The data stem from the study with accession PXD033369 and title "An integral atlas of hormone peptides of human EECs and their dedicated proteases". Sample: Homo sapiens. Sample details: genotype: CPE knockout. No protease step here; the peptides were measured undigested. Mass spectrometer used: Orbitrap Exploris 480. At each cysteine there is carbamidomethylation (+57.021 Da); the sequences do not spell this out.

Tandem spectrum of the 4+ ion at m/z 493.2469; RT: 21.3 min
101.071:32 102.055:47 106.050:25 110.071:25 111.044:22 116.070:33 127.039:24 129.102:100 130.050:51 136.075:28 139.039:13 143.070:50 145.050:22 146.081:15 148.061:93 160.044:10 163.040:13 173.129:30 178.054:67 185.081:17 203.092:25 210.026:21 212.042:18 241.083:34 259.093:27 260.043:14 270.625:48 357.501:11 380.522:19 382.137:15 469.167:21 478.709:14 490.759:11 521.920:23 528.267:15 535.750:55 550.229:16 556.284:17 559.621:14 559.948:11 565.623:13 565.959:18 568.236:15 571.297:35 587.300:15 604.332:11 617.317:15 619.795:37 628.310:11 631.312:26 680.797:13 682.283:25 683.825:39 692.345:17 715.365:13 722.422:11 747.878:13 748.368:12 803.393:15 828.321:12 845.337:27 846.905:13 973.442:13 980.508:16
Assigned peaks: 148.06 = y1 +E, 604.33 = y5, 382.14 = b3 +DEH, 469.17 = b4 +S, 568.24 = b5 +V, 682.28 = b6 +N, 845.34 = b7 +Y, 973.44 = b8 +K, 535.75 = b9^2+ +P, 357.50 = b9^3+, 619.80 = b11^2+ +PA, 683.83 = b12^2+ +Q, 747.88 = b13^2+ +K, 565.62 = b15^3+ +SI, 130.05 = y1-18, 259.09 = y2-17, 587.30 = y5-17, 715.37 = y6-17, 980.51 = y9-17, 490.76 = y9-17^2+, 550.23 = b5-18, 828.32 = b7-17, 478.71 = b8-17^2+, 101.07 = Q immonium, 102.06 = E immonium, 110.07 = H immonium, 136.08 = Y immonium, 565.96 = b15^3+ 13C
Proposed peptides:
1) DEHSVNYKPPAQKSIQE	0.99
Modifications: none
Molecular formula: C85H132N24O30
Theoretical neutral mass: 1968.9541 Da
Share of listed intensity explained: 45%
Bond coverage: 12 of 16
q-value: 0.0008
Protein's organism: Homo sapiens
Stretches of unproven order: D1-H3, P10-A11, S14-I15